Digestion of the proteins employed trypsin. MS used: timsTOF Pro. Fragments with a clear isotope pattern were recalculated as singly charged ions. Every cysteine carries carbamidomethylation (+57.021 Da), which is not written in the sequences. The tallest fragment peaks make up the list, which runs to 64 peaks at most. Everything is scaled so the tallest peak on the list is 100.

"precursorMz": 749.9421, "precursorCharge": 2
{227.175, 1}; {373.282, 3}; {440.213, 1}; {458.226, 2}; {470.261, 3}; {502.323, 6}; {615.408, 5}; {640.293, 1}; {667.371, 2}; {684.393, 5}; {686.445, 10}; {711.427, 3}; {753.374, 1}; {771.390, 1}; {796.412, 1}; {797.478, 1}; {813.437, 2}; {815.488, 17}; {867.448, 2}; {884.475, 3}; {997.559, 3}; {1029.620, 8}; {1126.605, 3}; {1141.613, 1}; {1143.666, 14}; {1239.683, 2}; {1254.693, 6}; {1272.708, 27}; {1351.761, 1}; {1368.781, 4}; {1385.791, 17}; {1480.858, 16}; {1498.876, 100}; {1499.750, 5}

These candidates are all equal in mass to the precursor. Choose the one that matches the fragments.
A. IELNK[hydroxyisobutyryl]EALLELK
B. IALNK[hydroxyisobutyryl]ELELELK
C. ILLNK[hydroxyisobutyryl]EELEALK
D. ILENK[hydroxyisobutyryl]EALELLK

ILENK[hydroxyisobutyryl]EALELLK, candidate D.

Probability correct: 90%
Interpreted peaks:
- b2, 227.18
- y3, 373.28
- internal ENK[hydroxyisobutyryl]-18, 440.21
- internal ENK[hydroxyisobutyryl], 458.23
- b4, 470.26
- y4, 502.32
- y5, 615.41
- b5-17, 667.37
- b5, 684.39
- y6, 686.45
- b6-17, 796.41
- y7-18, 797.48
- b6, 813.44
- y7, 815.49
- b7-17, 867.45
- b7, 884.48
- b8, 997.56
- y8, 1029.62
- b9, 1126.61
- y9, 1143.67
- b10, 1239.68
- y10-18, 1254.69
- y10, 1272.71
- y11, 1385.79
- parent, 1498.88